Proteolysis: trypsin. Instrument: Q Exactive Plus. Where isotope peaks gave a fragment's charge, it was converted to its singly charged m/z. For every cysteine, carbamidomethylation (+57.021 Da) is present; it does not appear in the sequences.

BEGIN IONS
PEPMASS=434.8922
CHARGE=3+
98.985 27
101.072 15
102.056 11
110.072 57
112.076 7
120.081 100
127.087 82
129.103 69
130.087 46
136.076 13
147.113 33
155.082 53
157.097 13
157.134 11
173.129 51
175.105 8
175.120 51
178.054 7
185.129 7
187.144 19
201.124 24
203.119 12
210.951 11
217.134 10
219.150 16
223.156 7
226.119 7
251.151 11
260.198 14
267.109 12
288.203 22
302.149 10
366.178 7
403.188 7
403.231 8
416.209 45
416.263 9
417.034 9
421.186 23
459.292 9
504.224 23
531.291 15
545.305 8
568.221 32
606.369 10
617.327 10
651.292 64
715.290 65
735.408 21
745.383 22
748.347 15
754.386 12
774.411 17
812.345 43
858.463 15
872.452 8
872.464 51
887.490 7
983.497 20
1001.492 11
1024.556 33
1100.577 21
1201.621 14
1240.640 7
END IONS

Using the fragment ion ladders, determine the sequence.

Neutral precursor mass: 1301.655 Da, from m/z 434.8922 at charge 3+.

The y series goes from the C-terminus, and its starting value is water plus a proton (19.018):
y1 147.113: +128.095 = K
y2 260.198: +113.085 = L/I
y4 459.292: +199.094 = perhaps A + Q (order unknown)
y5 606.369: +147.077 = F
y6 735.408: +129.039 = E
y7 872.464: +137.056 = H
y8 1001.492: +129.028 = E
y9 1100.577: +99.085 = V
y10 1201.621: +101.044 = T
From the end of the y ladder to the whole peptide (MH+): 101.04 = T

So far the sequence reads TTVEHEF<gap 199.094>LK, with masses in place of the unread parts. I and L are not distinguished.

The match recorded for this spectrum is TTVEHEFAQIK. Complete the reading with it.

AQ accounts for the 199.094 gap (calc. 199.096).
Total: 1301.662 Da calculated, 1301.655 Da from the precursor.

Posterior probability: 90%
Explained peaks:
* 147.113 = y1
* 260.198 = y2
* 459.292 = y4
* 606.369 = y5
* 735.408 = y6
* 872.464 = y7
* 1001.492 = y8
* 1100.577 = y9
* 1201.621 = y10
* 129.103 = y1-H2O
* 130.087 = y1-NH3
* 983.497 = y8-H2O
* 175.105 = a2
* 366.178 = int(VEH)
* 101.072 = immonium Q
* 102.056 = immonium E
* 110.072 = immonium H
* 120.081 = immonium F